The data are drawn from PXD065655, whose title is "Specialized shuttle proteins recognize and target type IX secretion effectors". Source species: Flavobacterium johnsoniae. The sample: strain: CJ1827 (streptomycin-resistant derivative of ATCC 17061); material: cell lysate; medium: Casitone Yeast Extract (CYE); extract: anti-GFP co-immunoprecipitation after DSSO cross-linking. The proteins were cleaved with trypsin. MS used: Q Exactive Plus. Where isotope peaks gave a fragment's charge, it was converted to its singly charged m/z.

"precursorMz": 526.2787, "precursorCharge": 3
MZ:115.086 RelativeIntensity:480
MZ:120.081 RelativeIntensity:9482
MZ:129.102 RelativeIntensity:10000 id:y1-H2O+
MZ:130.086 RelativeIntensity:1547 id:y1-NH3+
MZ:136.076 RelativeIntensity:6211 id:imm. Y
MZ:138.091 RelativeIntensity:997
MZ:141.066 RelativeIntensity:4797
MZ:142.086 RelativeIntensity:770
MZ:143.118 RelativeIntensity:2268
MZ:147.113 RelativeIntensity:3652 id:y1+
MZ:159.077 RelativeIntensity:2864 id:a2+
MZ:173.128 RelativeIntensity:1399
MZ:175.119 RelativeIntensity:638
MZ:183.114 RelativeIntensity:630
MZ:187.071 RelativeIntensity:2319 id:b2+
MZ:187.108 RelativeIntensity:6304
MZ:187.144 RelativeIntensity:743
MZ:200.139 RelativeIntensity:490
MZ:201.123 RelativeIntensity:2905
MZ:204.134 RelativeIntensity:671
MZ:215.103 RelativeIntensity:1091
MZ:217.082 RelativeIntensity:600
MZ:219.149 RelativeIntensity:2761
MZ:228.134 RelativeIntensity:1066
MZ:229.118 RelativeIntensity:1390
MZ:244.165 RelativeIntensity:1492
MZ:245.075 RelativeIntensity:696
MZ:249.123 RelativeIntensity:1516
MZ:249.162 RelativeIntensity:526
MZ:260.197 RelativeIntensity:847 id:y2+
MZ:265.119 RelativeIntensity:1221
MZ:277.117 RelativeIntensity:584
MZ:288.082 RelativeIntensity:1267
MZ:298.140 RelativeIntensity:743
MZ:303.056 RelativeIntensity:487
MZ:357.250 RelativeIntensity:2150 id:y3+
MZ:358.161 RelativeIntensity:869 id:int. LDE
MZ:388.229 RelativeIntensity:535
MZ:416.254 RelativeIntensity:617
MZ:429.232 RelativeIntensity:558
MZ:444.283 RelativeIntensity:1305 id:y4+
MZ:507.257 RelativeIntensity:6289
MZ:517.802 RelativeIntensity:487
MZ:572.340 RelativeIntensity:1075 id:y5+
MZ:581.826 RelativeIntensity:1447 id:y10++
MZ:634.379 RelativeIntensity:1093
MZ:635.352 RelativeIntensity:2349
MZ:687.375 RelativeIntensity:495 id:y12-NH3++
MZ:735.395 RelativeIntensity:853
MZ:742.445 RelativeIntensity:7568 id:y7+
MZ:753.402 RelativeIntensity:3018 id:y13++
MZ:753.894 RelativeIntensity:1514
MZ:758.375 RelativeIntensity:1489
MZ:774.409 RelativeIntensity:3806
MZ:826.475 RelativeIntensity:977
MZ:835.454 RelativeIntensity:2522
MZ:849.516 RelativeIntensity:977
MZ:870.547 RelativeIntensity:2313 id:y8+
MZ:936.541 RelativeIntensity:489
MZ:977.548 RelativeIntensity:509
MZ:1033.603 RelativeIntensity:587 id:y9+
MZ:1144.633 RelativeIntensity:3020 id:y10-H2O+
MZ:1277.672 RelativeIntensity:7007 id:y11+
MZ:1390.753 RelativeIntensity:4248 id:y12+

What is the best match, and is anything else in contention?
  ADLDEYKGLQSPLK 99%

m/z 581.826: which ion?
What appears at m/z 581.826 is y10++, namely the last 10 residues (EYKGLQSPLK), charge 2+.

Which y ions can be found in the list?
y1, y2, y3, y4, y5, y7, y8, y9, y10, y11, y12 and y13.